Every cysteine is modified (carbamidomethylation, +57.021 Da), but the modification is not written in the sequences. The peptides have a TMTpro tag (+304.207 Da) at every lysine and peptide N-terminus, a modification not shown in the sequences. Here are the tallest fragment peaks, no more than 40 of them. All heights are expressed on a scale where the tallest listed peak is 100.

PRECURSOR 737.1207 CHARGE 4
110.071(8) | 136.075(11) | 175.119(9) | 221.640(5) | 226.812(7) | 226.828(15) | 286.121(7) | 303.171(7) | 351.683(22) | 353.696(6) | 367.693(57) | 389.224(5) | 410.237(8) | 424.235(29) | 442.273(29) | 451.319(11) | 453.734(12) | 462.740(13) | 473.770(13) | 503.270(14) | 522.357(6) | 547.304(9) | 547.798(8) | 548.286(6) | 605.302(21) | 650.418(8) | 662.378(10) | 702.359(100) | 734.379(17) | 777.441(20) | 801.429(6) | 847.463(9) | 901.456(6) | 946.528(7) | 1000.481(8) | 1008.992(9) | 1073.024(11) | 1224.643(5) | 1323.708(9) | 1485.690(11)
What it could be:
  HYEIVFMVHPDQSEQVPGMIER: 99%
Theoretical neutral mass: 2944.4536 Da
Precursor error: +0.0 ppm
Intensity explained: 73%
Bond coverage: 15 of 21
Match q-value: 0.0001
What each peak is: H immonium (110.071), Y immonium (136.075), y(1) (175.119), b(1)^2+ (221.640), internal-PGM (286.121), b(2)^2+ (303.171), y(6)^2+ (351.683), b(3)^2+ (367.693), b(4)^2+ (424.235), b(1) (442.273), b(5)^2+ (473.770), b(6)^2+ (547.304), y(4) (548.286), y(5) (605.302), y(6) (702.359), b(3) (734.379), y(7) (801.429), b(4) (847.463), b(5) (946.528), b(14)^2+ (1008.992), b(15)^2+ (1073.024), b(7) (1224.643), b(8) (1323.708), y(13) (1485.690)

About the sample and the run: Digestion enzyme: trypsin. What were the spectra measured on? Orbitrap Fusion Lumos.